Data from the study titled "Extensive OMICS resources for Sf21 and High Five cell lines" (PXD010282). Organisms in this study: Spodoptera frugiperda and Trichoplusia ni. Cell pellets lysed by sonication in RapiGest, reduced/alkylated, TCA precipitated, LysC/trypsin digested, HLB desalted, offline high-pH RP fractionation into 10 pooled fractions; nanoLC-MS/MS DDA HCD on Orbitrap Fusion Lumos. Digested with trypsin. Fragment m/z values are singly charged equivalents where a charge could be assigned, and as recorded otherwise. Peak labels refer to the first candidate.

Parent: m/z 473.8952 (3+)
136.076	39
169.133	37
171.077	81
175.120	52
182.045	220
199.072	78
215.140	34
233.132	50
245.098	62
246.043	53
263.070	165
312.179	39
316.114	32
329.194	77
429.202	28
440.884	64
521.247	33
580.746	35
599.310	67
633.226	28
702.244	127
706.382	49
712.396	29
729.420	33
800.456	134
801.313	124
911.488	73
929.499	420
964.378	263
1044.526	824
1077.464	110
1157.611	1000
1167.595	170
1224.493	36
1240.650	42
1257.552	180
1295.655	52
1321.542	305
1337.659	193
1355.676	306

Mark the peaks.
mz,ion
175.120,y1 +R
329.194,y3 +PG
729.420,y6 +LMR
800.456,y7 +A
929.499,y8 +E
1044.526,y9 +D
1157.611,y10 +I
263.070,b2 +DM[Oxidation]
599.310,y5-17
712.396,y6-17
911.488,y8-18
1240.650,y11-64
199.072,b2-64
316.114,internal DEA
429.202,internal IDEA

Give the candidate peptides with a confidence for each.
DM[Oxidation]IDEALMRPGR - 99%

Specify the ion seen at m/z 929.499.
The peak at m/z 929.499 is the ion y8, which here means the last 8 residues (EALMRPGR), charge 1+.